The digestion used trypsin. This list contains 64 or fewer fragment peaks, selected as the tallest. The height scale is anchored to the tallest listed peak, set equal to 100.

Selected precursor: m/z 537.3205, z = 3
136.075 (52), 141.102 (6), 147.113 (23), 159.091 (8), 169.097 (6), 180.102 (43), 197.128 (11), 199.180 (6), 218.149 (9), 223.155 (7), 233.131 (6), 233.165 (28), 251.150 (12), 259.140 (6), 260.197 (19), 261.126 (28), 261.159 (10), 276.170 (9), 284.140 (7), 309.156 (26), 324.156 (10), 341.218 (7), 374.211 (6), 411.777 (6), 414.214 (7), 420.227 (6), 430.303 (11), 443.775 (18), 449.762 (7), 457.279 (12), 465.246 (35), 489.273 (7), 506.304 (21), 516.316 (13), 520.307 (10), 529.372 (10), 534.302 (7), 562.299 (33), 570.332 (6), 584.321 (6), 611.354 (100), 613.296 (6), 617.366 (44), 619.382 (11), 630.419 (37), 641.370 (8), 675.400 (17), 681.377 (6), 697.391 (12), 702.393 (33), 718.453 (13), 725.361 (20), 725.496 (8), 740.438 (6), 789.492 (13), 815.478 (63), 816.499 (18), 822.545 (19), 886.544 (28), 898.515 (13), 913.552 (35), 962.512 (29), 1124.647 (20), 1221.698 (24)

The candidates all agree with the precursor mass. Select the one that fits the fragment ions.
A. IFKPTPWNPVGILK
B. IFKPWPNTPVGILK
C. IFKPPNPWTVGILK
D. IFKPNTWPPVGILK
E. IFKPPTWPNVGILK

Select C (IFKPPNPWTVGILK). The b and y ions that match come to 9 for A, 9 for B, 13 for C, 9 for D and 9 for E.

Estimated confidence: 99%
Matched peaks:
- y(1), 147.113
- y(2), 260.197
- y(4), 430.303
- y(5), 529.372
- y(6), 630.419
- y(7), 816.499
- y(8), 913.552
- y(8)^2+, 457.279
- y(10), 1124.647
- y(11), 1221.698
- y(11)^2+, 611.354
- y(12)^2+, 675.400
- b(2), 261.159
- a(2), 233.165
- int(PPN), 309.156
- immonium W, 159.091